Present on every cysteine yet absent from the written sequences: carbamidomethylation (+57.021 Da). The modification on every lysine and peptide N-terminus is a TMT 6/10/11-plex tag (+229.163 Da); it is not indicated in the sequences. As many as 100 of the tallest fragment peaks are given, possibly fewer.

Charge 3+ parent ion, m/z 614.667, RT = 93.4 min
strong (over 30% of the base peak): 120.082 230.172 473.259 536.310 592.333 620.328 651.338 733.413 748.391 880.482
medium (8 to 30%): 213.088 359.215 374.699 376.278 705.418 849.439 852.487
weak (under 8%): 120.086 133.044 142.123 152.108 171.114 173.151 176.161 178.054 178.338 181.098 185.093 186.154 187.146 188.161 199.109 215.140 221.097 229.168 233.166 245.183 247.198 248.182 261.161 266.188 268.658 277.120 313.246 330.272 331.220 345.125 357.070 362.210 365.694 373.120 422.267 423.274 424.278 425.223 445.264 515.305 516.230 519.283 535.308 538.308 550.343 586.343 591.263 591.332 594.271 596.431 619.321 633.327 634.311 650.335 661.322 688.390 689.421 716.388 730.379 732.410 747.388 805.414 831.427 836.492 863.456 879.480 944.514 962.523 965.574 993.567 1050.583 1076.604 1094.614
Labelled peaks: y1 (376.278), y2 (536.310), y2 2+ (268.658), y3 (651.338), y4 (748.391), y4 2+ (374.699), y5 (849.439), y5 2+ (425.223), y6 (962.523), b1 (359.215), b2 (473.259), b3 (620.328), b4 (733.413), b5 (880.482), b6 (993.567), b7 (1094.614), y2-NH3 (519.283), y3-H2O (633.327), y3-NH3 (634.311), y4-H2O (730.379), y4-H2O 2+ (365.694), y5-H2O (831.427), y6-H2O (944.514), b4-NH3 (716.388), b5-NH3 (863.456), b7-H2O (1076.604), a1 (331.220), a2 (445.264), a3 (592.333), a4 (705.418), a5 (852.487), a6 (965.574), internal TP-CO (171.114), internal TP-H2O (181.098), internal PD-CO (185.093), internal LT-CO (187.146), internal TP (199.109), internal PD (213.088), internal LT (215.140), internal FL-CO (233.166), internal FL (261.161), internal FLT (362.210), internal PDC (373.120), imm F (120.082), imm C(cam) (133.044), cleaved tag (230.172)
Sequence: ENFLFLTPDCK
Certainty: 0.99
Alternative assignments: none
Modifications: only the fixed ones | Elemental formula: C79[13C]8H134N16[15N]2O23S | Theoretical neutral mass: 1840.9799 Da | Share of listed intensity explained: 90% | Bonds covered: 10 of 10 | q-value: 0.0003 | Protein's organism: Homo sapiens | Observed mass: 1840.979 Da

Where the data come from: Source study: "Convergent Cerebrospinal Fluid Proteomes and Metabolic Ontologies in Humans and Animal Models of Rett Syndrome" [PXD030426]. The study's record names Homo sapiens and Rattus norvegicus. The study compares proteomes of wild type and Mecp2 knockout rat cortex, hippocampus and cerebrospinal fluid at postnatal day 25, cerebrospinal fluid of Rett syndrome patients before and after recombinant IGF-1 treatment, and LUHMES neurons carrying Mecp2 knockout or disease-associated point mutations. Tissue and cell samples were TMT-labelled; cerebrospinal fluid was measured label-free. Only two TMT pooled runs are deposited here. Proteins were cut into peptides with trypsin. Instrument = Orbitrap Fusion Lumos; fragmentation = HCD.